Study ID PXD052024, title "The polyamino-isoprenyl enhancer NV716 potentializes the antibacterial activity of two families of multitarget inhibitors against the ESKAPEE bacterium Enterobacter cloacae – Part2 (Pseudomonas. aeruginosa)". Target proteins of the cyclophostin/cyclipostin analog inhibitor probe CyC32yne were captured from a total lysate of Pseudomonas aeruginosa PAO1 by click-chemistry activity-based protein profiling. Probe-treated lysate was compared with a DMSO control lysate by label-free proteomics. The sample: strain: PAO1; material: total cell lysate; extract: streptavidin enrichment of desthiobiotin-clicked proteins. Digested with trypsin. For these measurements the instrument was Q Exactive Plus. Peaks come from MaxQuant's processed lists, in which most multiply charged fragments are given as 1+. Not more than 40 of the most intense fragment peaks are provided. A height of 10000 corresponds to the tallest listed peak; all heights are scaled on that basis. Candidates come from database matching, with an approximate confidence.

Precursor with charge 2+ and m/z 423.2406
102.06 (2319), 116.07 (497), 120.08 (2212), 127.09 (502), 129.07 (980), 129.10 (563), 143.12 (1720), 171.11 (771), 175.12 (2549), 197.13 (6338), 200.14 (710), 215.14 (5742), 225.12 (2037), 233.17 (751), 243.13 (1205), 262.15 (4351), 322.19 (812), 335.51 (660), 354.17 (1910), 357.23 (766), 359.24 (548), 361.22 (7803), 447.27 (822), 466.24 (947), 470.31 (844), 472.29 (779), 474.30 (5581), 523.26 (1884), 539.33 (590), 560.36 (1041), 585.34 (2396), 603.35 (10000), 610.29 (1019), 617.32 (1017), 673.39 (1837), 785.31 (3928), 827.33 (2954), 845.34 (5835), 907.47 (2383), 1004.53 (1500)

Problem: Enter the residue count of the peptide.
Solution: 7 residues long.

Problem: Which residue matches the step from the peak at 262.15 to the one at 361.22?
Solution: For a gap of 99.07, the match is valine (V), with residue mass 99.07.

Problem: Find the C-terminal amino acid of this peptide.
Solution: Arginine (R)

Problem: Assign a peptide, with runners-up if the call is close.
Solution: EIEIVSR, 0.95

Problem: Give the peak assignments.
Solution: 102.06: a1; 175.12: y1; 215.14: a2; 225.12: b2-H2O; 243.13: b2; 262.15: y2; 354.17: b3-H2O; 361.22: y3; 474.30: y4; 585.34: y5-H2O; 603.35: y5